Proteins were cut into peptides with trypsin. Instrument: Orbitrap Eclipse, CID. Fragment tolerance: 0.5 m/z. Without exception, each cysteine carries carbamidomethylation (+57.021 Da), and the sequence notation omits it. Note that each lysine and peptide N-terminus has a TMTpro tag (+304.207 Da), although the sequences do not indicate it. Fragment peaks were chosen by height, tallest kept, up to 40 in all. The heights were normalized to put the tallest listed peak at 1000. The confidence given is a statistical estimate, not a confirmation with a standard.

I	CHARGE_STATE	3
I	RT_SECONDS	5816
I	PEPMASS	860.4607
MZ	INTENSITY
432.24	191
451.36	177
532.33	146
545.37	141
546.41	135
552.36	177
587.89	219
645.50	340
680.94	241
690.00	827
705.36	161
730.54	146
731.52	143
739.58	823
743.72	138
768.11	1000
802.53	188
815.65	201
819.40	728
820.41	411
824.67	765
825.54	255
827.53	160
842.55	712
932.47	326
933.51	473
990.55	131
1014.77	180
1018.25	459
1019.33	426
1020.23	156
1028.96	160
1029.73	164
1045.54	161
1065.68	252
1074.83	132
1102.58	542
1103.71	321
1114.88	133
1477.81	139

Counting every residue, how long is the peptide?
The peptide has 21 residues.

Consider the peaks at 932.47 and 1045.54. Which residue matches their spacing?
The difference is 113.07, which corresponds to leucine or isoleucine (L/I), residue mass 113.08.

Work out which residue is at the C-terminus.
Arginine, symbol R.

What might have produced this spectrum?
TELTALGTTDAVGLLNCLEQR (very strong, 99%)

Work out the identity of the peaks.
432.24 [y3]; 545.37 [y4]; 645.50 [b10-H2O^2]; 680.94 [b11-H2O^2]; 690.00 [b11^2]; 705.36 [y5]; 730.54 [b12-H2O^2]; 739.58 [b12^2]; 768.11 [b13^2]; 802.53 [b5-H2O]; 815.65 [b14-H2O^2 or y15-NH3^2]; 819.40 [y6]; 824.67 [b14^2]; 932.47 [y7]; 933.51 [b6]; 990.55 [b7]; 1018.25 [b17^2]; 1045.54 [y8]; 1065.68 [b18-H2O^2]; 1074.83 [b18^2]; 1102.58 [y9]; 1103.71 [y9 13C]; 1477.81 [b12]

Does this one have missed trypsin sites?
None.

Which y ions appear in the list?
y3, y4, y5, y6, y7, y8 and y9.